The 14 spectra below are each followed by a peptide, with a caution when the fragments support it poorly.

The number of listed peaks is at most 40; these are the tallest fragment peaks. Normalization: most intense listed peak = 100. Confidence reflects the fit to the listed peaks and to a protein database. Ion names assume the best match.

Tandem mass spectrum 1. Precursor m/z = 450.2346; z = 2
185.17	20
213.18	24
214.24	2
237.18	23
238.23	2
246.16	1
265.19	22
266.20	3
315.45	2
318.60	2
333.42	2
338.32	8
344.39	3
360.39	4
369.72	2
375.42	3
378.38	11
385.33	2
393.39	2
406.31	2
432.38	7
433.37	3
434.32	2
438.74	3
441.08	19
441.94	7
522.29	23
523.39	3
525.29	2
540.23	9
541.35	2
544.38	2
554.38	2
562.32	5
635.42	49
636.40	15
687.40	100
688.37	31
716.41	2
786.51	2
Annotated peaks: a2 237.18, b2 265.19, b3-H2O 360.39, b3 378.38, parent-H2O 2+ 441.08, y4 522.29, y4 iso1 523.39, b4 525.29, y5 635.42
Assignment: TYIFEAR [fairly high, 95%]
Molecular formula: C42H62N10O12
Bonds covered: 3 of 6
Observed mass: 898.455 Da

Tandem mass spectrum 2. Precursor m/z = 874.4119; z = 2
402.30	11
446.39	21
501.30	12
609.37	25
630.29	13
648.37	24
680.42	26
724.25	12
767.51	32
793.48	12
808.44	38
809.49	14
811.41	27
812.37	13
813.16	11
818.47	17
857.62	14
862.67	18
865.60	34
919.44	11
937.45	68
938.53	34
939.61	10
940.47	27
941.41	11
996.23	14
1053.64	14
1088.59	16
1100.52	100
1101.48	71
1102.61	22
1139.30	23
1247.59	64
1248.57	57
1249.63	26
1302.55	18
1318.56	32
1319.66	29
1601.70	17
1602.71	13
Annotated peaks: a4 402.30, y4 446.39, b5 501.30, y5 609.37, b6-H2O 630.29, b6 648.37, y6 680.42, y13 2+ 767.51, y7 808.44, y7 iso1 809.49, b7 811.41, b7 iso1 812.37, parent-H2O 2+ 865.60, y8-H2O 919.44, y8 937.45, y8 iso1 938.53, b8 940.47, b8 iso1 941.41, y9 1100.52, y9 iso1 1101.48, y10 1247.59, y10 iso1 1248.57, b11 1302.55, y11 1318.56, y11 iso1 1319.66, b14 1601.70, b14 iso1 1602.71
Assignment: VDSQAFYEQAYDALK [high, 99%]
Molecular formula: C79H114N18O27
Bonds covered: 10 of 14
Observed mass: 1746.809 Da

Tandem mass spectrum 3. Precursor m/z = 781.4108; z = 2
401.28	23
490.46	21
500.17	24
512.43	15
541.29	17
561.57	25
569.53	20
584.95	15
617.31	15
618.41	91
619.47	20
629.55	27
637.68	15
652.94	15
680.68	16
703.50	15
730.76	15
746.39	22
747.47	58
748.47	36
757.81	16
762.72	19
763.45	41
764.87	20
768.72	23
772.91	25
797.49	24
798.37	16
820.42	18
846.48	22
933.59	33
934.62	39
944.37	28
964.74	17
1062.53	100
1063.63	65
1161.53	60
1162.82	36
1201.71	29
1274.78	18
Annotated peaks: b4 401.28, y4 490.46, b5 500.17, y5 561.57, y6 618.41, y6 iso1 619.47, b6 629.55, y13 2+ 703.50, y7 747.47, y7 iso1 748.47, b8-H2O 797.49, b8-H2O iso1 798.37, y8 846.48, y9 933.59, b9 944.37, y10 1062.53, y10 iso1 1063.63, y11 1161.53, b12 1201.71, y12 1274.78
Assignment: VGMLVESVEGAETIK [high, 99%]
Molecular formula: C67H116N16O24S
Bonds covered: 11 of 14
Observed mass: 1560.807 Da

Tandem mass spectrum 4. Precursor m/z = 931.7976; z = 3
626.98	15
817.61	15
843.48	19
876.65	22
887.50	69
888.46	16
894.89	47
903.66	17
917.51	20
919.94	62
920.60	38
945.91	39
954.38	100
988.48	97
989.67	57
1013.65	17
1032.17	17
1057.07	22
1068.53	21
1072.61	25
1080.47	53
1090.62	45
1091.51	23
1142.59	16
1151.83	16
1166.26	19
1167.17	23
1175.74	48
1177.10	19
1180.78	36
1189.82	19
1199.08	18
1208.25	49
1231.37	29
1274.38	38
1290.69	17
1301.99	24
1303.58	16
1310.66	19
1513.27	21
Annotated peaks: y16-H2O 2+ 843.48, b10 876.65, y8 887.50, y8 iso1 888.46, b19 2+ 903.66, b20 2+ 954.38, y9 988.48, y9 iso1 989.67, b12-H2O 1072.61, b12 1090.62, b12 iso1 1091.51, y23-H2O 2+ 1166.26, b24 2+ 1180.78, b25 2+ 1231.37, b14 1290.69, y12 1303.58
Assignment: ATNSAGDSTATISISIDSITPENLTSAR [fairly high, 90%]
Molecular formula: C114H193N33O48
Bonds covered: 8 of 27
Observed mass: 2792.371 Da

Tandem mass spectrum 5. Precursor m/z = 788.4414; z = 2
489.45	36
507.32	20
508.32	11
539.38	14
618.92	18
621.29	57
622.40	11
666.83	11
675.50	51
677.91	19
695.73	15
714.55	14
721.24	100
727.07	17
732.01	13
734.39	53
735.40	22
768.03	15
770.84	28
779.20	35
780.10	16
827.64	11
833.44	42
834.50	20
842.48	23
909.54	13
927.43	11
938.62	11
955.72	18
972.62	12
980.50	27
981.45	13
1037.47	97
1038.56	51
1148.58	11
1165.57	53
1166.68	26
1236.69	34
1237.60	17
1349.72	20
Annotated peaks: y5 507.32, b5 539.38, y12 2+ 618.92, y6 621.29, y6 iso1 622.40, y13 2+ 675.50, y14 2+ 732.01, y7 734.39, y7 iso1 735.40, parent-H2O 2+ 779.20, y8 833.44, y8 iso1 834.50, b8 842.48, b9-NH3 938.62, b9 955.72, y9 980.50, y9 iso1 981.45, y10 1037.47, y10 iso1 1038.56, y11-NH3 1148.58, y11 1165.57, y11 iso1 1166.68, y12 1236.69, y12 iso1 1237.60, y13 1349.72
Assignment: ILLAQGFVINGESSK [high, 99%]
Molecular formula: C71H118N18O22
Bonds covered: 10 of 14
Observed mass: 1574.868 Da

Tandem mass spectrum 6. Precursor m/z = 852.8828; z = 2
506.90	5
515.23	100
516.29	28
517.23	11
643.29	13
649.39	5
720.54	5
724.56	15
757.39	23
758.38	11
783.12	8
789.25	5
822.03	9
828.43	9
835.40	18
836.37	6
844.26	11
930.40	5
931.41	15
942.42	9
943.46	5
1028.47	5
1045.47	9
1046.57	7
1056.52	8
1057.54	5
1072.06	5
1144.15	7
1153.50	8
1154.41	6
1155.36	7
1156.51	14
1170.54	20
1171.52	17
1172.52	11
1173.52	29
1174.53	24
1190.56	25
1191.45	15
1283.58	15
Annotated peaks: y4 515.23, y4 iso1 516.29, y5 643.29, b5 649.39, y6 757.39, y6 iso1 758.38, y7 828.43, b8-H2O 930.40, b8-NH3 931.41, y8 942.42, y8 iso1 943.46, b9-NH3 1045.47, b9-NH3 iso1 1046.57, y9 1056.52, y9 iso1 1057.54, y10-NH3 1153.50, y10-NH3 iso1 1154.41, y10 1170.54, y10 iso1 1171.52, b10-NH3 1173.52, b10-NH3 iso1 1174.53, b10 1190.56, b10 iso1 1191.45, y11 1283.58
Assignment: EEYINNNANQPNER [high, 99%]
Molecular formula: C69H105N23O28
Bonds covered: 8 of 13
Observed mass: 1703.751 Da

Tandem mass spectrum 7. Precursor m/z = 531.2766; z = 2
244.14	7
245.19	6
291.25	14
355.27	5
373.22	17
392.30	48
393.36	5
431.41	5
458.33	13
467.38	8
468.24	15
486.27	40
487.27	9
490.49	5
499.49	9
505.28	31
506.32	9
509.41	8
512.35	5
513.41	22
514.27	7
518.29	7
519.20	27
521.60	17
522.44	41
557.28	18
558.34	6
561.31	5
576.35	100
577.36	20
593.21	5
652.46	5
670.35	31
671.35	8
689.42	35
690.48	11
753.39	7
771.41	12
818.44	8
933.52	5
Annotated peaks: b3 244.14, y3 291.25, b4-H2O 355.27, b4 373.22, y4 392.30, y4 iso1 393.36, y9-H2O 2+ or a5 458.33, y9 2+ 467.38, b5-H2O 468.24, b5 486.27, y5 505.28, y5 iso1 506.32, parent-H2O 2+ 522.44, b6 557.28, y6 576.35, y6 iso1 577.36, b7-H2O 652.46, b7 670.35, y7 689.42, y7 iso1 690.48, b8-H2O 753.39, b8 771.41, y8 818.44, y9 933.52
Assignment: AGDEIAITSGK [high, 99%]
Molecular formula: C44H76N12O18
Bonds covered: 7 of 10
Observed mass: 1060.539 Da

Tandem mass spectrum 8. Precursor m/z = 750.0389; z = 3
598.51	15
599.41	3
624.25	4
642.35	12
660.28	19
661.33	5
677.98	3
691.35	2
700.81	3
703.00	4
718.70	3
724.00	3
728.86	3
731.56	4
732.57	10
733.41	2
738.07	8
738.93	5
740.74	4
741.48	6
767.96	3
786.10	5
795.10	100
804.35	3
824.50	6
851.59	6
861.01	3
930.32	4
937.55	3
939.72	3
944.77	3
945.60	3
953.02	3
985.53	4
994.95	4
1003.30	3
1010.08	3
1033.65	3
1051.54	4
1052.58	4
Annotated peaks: y6-H2O 598.51, b7-H2O 642.35, b7 660.28, b7 iso1 661.33, b14 2+ 738.07, y15 2+ 795.10
Assignment: SGETTAIPVEM[Oxidation]LNDTGIIEGGK [fairly high, 90%]
Molecular formula: C94H158N24O37S
Bonds covered: 2 of 21
Observed mass: 2247.095 Da

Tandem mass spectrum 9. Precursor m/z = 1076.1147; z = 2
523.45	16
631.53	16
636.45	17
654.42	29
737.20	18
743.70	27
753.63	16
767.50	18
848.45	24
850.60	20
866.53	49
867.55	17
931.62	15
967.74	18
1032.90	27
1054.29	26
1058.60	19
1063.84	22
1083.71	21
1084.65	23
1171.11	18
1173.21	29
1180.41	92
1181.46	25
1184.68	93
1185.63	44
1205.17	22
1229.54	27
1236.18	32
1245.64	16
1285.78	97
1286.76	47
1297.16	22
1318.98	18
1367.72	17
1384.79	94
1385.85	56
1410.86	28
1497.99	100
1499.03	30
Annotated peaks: b6-H2O 523.45, b7-H2O 636.45, b7 654.42, y7 743.70, b8 767.50, b9-H2O 848.45, b9 866.53, b9 iso1 867.55, b10 967.74, y10 1083.71, y11 1184.68, y11 iso1 1185.63, y12 1285.78, y12 iso1 1286.76, y13-NH3 1367.72, y13 1384.79, y13 iso1 1385.85, y14 1497.99, y14 iso1 1499.03
Assignment: IPVSGSIIVTTPQDIALLDAK [medium, 70%] or IPVSGSIIVTTPQDIALIDAK [very low, 20%]
Observed mass: 2150.215 Da

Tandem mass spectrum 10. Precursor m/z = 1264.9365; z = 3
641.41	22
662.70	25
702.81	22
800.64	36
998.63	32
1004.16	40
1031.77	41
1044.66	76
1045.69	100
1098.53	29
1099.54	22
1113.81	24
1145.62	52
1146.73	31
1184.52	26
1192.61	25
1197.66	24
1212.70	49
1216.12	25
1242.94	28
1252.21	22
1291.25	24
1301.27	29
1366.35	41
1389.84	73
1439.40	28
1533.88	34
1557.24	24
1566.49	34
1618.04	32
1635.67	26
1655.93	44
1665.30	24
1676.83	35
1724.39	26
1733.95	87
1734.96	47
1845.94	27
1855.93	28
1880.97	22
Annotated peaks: y6 662.70, b20 2+ 1031.77, y10 1044.66, y11 or b22 2+ 1145.62, y34 3+ 1212.70, y25 2+ 1366.35, y13 1389.84, b15 1533.88, b30-H2O 2+ 1557.24, b30 2+ 1566.49, b17 1733.95, b17 iso1 1734.96, y17 1845.94
Assignment: ASTGDGDDKNTEQTITVTLNDLNDETPTAITLTGDR [fairly high, 90%]
Molecular formula: C154H254N44O67
Bonds covered: 9 of 35
Observed mass: 3791.788 Da

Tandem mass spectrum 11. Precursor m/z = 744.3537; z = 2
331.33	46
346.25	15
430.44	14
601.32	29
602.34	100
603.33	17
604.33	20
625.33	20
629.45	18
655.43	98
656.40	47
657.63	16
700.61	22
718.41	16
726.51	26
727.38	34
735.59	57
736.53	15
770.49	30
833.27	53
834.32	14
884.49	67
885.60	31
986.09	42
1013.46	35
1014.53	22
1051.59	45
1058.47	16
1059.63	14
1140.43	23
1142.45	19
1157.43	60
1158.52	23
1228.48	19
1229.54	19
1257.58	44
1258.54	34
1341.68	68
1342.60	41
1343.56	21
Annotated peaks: y3 331.33, b3 346.25, y4 430.44, b5 604.33, y11 2+ 629.45, y6 655.43, y6 iso1 656.40, b6 718.41, parent-H2O 2+ 735.59, y7 770.49, b7 833.27, b7 iso1 834.32, y8 884.49, y8 iso1 885.60, y9 1013.46, y9 iso1 1014.53, b9 1058.47, b10-NH3 1140.43, y10 1142.45, b10 1157.43, b10 iso1 1158.52, b11 1228.48, y11 1257.58, y11 iso1 1258.54, b12 1341.68, b12 iso1 1342.60
Assignment: MVDEENDPQVAIK [high, 99%]
Molecular formula: C62H102N16O24S
Bonds covered: 10 of 12
Observed mass: 1486.693 Da

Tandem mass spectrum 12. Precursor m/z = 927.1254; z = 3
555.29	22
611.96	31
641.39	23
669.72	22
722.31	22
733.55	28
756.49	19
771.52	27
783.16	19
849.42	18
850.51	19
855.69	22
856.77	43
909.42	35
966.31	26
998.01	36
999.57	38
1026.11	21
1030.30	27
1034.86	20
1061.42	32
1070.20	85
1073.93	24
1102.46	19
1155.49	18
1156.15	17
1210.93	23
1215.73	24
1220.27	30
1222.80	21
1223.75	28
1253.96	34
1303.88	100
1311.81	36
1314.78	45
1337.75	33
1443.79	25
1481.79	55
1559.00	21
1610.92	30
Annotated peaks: y11 2+ 611.96, b6 641.39, y12 2+ 669.72, b13 2+ 722.31, y13 2+ 733.55, y14 2+ 783.16, y8 849.42, y15 2+ 856.77, b16 2+ 909.42, b17 2+ 966.31, b18 2+ 1030.30, y18 2+ 1034.86, y19 2+ 1070.20, b19 2+ 1073.93, b20 2+ 1102.46, y21 2+ 1155.49, y22-H2O 2+ 1210.93, b11 1215.73, y11 1222.80, b23 2+ 1253.96, b12 1314.78, y12 1337.75
Assignment: DILEGIAENLFVQDPYLQSGGDMVR [fairly high, 90%]
Molecular formula: C122H191N31O41S
Bonds covered: 14 of 24
Observed mass: 2778.354 Da

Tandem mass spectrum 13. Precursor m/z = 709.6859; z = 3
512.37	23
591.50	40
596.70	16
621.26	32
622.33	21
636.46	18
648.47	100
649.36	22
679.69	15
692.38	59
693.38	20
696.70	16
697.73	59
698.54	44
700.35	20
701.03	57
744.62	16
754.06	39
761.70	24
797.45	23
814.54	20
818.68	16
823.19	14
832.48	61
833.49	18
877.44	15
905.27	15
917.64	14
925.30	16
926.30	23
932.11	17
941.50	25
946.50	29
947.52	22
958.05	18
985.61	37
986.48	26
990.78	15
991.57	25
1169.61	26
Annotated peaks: y10 2+ 591.50, y5 621.26, y11 2+ 648.47, b13 2+ 754.06, y13 2+ 761.70, b14 2+ 797.45, b7-H2O 814.54, b7 832.48, b7 iso1 833.49, b8 946.50, b8 iso1 947.52, y8 985.61, y8 iso1 986.48
Assignment: VFETELINPVSNYSQQMK [fairly high, 90%]
Molecular formula: C94H147N23O31S
Bonds covered: 6 of 17
Observed mass: 2126.036 Da

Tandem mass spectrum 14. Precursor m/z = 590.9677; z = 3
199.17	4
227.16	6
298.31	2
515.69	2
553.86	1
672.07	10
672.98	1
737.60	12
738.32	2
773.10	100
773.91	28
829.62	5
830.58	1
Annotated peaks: a2 199.17, b2 227.16, b3 298.31, y11 2+ 672.07, y12 2+ 737.60, y13 2+ 773.10, y14 2+ 829.62
Assignment: LLAMFNFPFKDKENG [fairly high, 90%]
Molecular formula: C83H123N19O22S
Bonds covered: 4 of 14
Observed mass: 1769.881 Da

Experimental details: Species in the dataset: Bathymodiolus thermophilus and Bathymodiolus azoricus. Experimental condition: material: gill tissue. Digestion of the proteins employed trypsin. Fragment masses are of low resolution, good to about 0.5 m/z.